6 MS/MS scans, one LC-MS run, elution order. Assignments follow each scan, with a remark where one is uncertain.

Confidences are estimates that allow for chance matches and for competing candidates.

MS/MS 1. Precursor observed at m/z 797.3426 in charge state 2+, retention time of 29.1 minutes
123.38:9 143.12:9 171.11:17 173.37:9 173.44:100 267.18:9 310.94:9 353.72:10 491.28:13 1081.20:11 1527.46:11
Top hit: VAEDDEDDDVDTKK
Confidence in the match: 60%
Not ruled out: something unlisted (prob. 40%)
Ions assigned:
| m/z | ion |
|---|---|
| 171.11 | b2 |
| 491.28 | y4 |
| 143.12 | a2 |

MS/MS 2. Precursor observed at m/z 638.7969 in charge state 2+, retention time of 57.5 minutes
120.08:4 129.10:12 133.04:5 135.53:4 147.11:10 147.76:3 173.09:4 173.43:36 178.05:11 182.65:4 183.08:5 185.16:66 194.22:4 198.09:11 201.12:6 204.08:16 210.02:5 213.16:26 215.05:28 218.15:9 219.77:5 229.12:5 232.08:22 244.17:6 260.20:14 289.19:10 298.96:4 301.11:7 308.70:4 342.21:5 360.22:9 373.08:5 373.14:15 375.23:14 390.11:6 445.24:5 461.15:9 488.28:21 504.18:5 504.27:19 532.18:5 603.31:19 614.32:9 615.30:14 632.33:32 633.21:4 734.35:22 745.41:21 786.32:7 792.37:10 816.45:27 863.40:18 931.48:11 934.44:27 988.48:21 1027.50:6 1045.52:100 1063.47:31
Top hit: AC[+57.0215]GGDAIQEDLK
Confidence in the match: 99%
Formula: C51H85N15O21S
Backbone bonds with an ion: 9 of 11
Ions assigned:
| m/z | ion |
|---|---|
| 1045.52 | y10 |
| 632.33 | y5 |
| 816.45 | y7 |
| 232.08 | b2 |
| 745.41 | y6 |
| 504.27 | y4 |
| 204.08 | a2 |
| 373.14 | QED internal |
| 615.30 | y5-17 |
| 260.20 | y2 |
| 375.23 | y3 |
| 129.10 | y1-18 |
| 931.48 | y8 |
| 147.11 | y1 |
| 614.32 | y5-18 |
| 461.15 | b5 |
| 301.11 | GGDA internal |
| 390.11 | C[+57.0215]GGD internal |
| 1027.50 | y10-18 |
| 201.12 | DL-28 internal |
| 229.12 | DL internal |
| 133.04 | imm C(cam) |
| 532.18 | b6 |
Looks chimeric with: LVEAEMDGAAAAK [z=2] - b2 213.16, y2 218.15, y3 289.19, y4 360.22, y6 488.28, y7 603.31, y8 734.35, y9 863.40, y10 934.44, y11 1063.47

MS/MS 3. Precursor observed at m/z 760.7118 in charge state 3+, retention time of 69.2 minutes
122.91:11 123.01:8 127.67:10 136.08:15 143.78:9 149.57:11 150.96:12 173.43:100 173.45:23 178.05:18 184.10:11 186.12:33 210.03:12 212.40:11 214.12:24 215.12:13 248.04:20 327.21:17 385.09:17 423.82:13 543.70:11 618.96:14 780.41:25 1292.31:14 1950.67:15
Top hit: NVIIWGNHSSTQYPDVNHAK
Confidence in the match: 60%
Not ruled out: something unlisted (prob. 40%)
Ions assigned:
| m/z | ion |
|---|---|
| 186.12 | a2 |
| 780.41 | y7 |
| 214.12 | b2 |
| 327.21 | b3 |
| 136.08 | imm Y |

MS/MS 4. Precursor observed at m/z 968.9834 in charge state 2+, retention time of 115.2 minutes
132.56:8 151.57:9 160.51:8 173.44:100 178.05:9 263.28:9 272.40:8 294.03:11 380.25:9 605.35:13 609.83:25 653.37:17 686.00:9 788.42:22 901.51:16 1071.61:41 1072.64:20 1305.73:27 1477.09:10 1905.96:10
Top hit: [+42.0106]-AC[+57.0215]GSVDPHGLLSSPLASAR
Confidence in the match: 60%
Not ruled out: something unlisted (prob. 40%)
Ions assigned:
| m/z | ion |
|---|---|
| 1071.61 | y11 |
| 1305.73 | y13 |
| 788.42 | y8 |
| 653.37 | y13^2+ |
| 901.51 | y9 |

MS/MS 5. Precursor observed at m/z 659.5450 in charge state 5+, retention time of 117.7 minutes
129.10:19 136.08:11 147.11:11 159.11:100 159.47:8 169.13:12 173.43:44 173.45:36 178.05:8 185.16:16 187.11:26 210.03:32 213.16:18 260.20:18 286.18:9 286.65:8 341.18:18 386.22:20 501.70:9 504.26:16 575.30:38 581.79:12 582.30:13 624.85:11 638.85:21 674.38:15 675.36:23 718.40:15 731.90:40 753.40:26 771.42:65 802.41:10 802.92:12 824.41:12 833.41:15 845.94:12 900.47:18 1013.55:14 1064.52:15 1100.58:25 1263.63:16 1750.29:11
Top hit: SVVLMSHLGRPDGIPMPDKYSLEPVADELK
Confidence in the match: 99%
Formula: C146H237N37O45S2
Backbone bonds with an ion: 15 of 29
Ions assigned:
| m/z | ion |
|---|---|
| 159.11 | a2 |
| 771.42 | y7 |
| 731.90 | b14^2+ |
| 575.30 | y5 |
| 753.40 | y7-18 |
| 187.11 | b2 |
| 1100.58 | y10 |
| 675.36 | b13^2+ |
| 386.22 | y7^2+ |
| 129.10 | y1-18 |
| 900.47 | y8 |
| 341.18 | PDK internal |
| 213.16 | VL internal |
| 260.20 | y2 |
| 185.16 | VL-28 internal |
| 1263.63 | y11 |
| 504.26 | y4 |
| 674.38 | y6 |
| 1013.55 | y9 |
| 845.94 | b16^2+ |
| 802.92 | y14^2+ iso1 |
| 147.11 | y1 |
| 136.08 | imm Y |
| 802.41 | y14^2+ |
| 286.18 | b3 |

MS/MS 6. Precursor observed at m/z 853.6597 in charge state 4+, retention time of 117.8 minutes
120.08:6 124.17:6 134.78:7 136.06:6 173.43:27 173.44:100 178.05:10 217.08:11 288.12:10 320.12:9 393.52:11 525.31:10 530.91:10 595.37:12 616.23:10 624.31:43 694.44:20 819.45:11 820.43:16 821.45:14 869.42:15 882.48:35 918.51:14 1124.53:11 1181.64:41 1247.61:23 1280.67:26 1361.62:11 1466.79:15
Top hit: TPSHC[+57.0215]SC[+57.0215]TTSELSEAPSLSVVGSDLDVGILHR
Confidence in the match: 60%
Not ruled out: something unlisted (prob. 40%)
Ions assigned:
| m/z | ion |
|---|---|
| 1181.64 | y11 |
| 882.48 | y17^2+ |
| 694.44 | y6 |
| 1466.79 | y14 |
| 595.37 | y5 |
| 288.12 | SEA internal |

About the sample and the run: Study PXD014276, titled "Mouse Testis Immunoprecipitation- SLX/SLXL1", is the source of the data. The origin of the sample is Mus musculus. Immunoprecipitation of SLX/SLXL1 from mouse testis lysate followed by mass spectrometry. Testes from wild type, Slx knockout, Slxl1 knockout and double knockout males were compared to identify interacting proteins. The sample: material: testis lysate; treatment: SLX/SLXL1 antibody immunoprecipitation. Proteolysis was carried out with trypsin. Note that fragmentation was by HCD.